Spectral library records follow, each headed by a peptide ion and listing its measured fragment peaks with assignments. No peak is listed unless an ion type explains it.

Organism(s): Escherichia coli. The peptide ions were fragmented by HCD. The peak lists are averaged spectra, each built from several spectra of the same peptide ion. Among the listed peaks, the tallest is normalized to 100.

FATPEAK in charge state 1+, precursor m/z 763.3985
1) 70.066:18.2 [immonium P]
2) 84.081:4.0 [immonium K-NH3]
3) 120.081:4.5 [immonium F]
4) 129.102:9.3 [y1-H2O+]
5) 147.113:7.5 [y1+]
6) 199.108:7.2 [internal-TP]
7) 200.139:5.4 [y2-H2O+]
8) 218.150:52.1 [y2+]
9) 219.113:19.4 [b2+]
10) 227.102:31.9 [internal-PE]
11) 298.139:32.8 [internal-PEA]
12) 320.161:8.7 [b3+]
13) 328.150:5.0 [internal-TPE]
14) 444.245:100.0 [y4+]
15) 545.291:10.8 [y5+]
How sure: confident

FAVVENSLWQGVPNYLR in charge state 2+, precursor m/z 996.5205
1) 101.072:6.0 [immonium Q]
2) 120.081:33.7 [immonium F]
3) 136.076:20.4 [immonium Y]
4) 143.118:8.1 [internal-AV-CO]
5) 171.113:27.5 [internal-AV]
6) 171.150:8.1 [internal-VV-CO]
7) 175.119:16.8 [y1+]
8) 191.118:9.3 [a2+]
9) 199.145:10.3 [internal-VV]
10) 212.103:7.8 [internal-PN]
11) 219.113:39.1 [b2+]
12) 229.119:5.9 [internal-VE]
13) 288.204:6.0 [y2+]
14) 315.167:20.9 [internal-NSL]
15) 318.182:30.4 [b3+]
16) 375.168:6.2 [internal-PNY]
17) 645.336:9.6 [y5-NH3+]
18) 662.363:100.0 [y5+]
19) 761.435:5.6 [y6+]
20) 818.454:38.8 [y7+]
21) 946.512:28.1 [y8+]
22) 1132.592:42.9 [y9+]
23) 1245.679:13.4 [y10+]
24) 1332.709:13.9 [y11+]
25) 1446.753:16.9 [y12+]
26) 1575.796:18.5 [y13+]
27) 1674.865:6.7 [y14+]
How sure: confident

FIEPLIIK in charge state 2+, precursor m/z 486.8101
1) 70.065:7.1 [immonium P]
2) 84.045:1.6 [immonium E-H2O]
3) 84.081:6.1 [immonium K-NH3]
4) 86.097:88.6 [immonium L/I]
5) 102.055:1.6 [immonium E]
6) 120.081:100.0 [immonium F]
7) 129.102:9.5 [y1-H2O+]
8) 130.086:5.3 [y1-NH3+]
9) 147.113:11.6 [y1+]
10) 183.149:6.8 [internal-PL-CO]
11) 199.107:1.4 [internal-EP-CO]
12) 209.092:1.8 [internal-EP-H2O]
13) 211.144:17.4 [internal-PL]
14) 215.139:3.2 [internal-IE-CO]
15) 227.102:1.2 [internal-EP]
16) 233.165:47.0 [a2+]
17) 242.186:1.4 [y2-H2O+]
18) 243.133:4.0 [internal-IE]
19) 260.197:9.7 [y2+]
20) 261.159:7.8 [b2+]
21) 324.228:10.4 [internal-PLI]
22) 373.280:4.4 [y3+]
23) 437.312:1.7 [internal-PLII]
24) 583.417:8.8 [y5+]
25) 694.449:5.0 [y6-H2O+]
26) 712.459:4.3 [y6+]
How sure: confident

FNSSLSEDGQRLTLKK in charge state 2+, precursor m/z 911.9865
1) 129.103:71.9 [y1-H2O+]
2) 130.087:10.6 [y1-NH3+]
3) 147.114:23.1 [y1+]
4) 242.188:14.0 [internal-LK]
5) 245.094:9.8 [b2-NH3+]
6) 257.199:8.2 [y2-H2O+]
7) 262.121:44.6 [b2+]
8) 275.210:37.1 [y2+]
9) 349.153:14.6 [b3+]
10) 388.295:14.2 [y3+]
11) 418.175:19.1 [b4-H2O+]
12) 436.186:7.9 [b4+]
13) 489.344:8.6 [y4+]
14) 521.277:8.5 [a5+]
15) 531.260:10.6 [b5-H2O+]
16) 549.271:7.0 [b5+]
17) 637.860:7.2 [y11++]
18) 694.404:7.6 [y12++]
19) 737.921:11.8 [y13++]
20) 781.435:29.2 [y14++]
21) 829.943:8.0 [b15-H2O++]
22) 838.456:18.1 [y15++]
23) 838.948:22.9 [y15++ 13C]
24) 880.375:12.8 [b8+]
25) 902.983:73.3 [prec-H2O++]
26) 903.477:100.0 [prec-NH3++]
27) 943.610:62.7 [y8+]
28) 1058.637:22.7 [y9+]
29) 1187.686:18.3 [y10+]
30) 1221.563:8.5 [b11+]
31) 1257.696:8.3 [y11-NH3+]
32) 1274.715:59.5 [y11+]
33) 1387.806:15.8 [y12+]
34) 1435.694:18.5 [b13+]
35) 1474.837:12.5 [y13+]
36) 1520.787:12.1 [a14+]
37) 1548.778:36.6 [b14+]
38) 1561.860:17.0 [y14+]
39) 1676.875:13.7 [b15+]
How sure: confident

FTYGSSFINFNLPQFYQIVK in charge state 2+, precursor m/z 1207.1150
1) 246.182:10.0 [y2+]
2) 359.266:9.0 [y3+]
3) 373.187:14.0 [internal-PQF]
4) 487.323:14.2 [y4+]
5) 536.246:8.4 [internal-PQFY]
6) 625.262:13.4 [b6-H2O+]
7) 650.384:13.4 [y5+]
8) 664.309:19.4 [internal-PQFYQ]
9) 772.334:10.6 [b7-H2O+]
10) 797.448:12.7 [y6+]
11) 1022.569:100.0 [y8+]
12) 1135.640:17.4 [y9+]
13) 1249.675:24.6 [y10+]
14) 1396.749:17.9 [y11+]
15) 1510.817:39.1 [y12+]
16) 1511.802:29.4 [y12+ 13C]
17) 1623.873:15.0 [y13+]
How sure: confident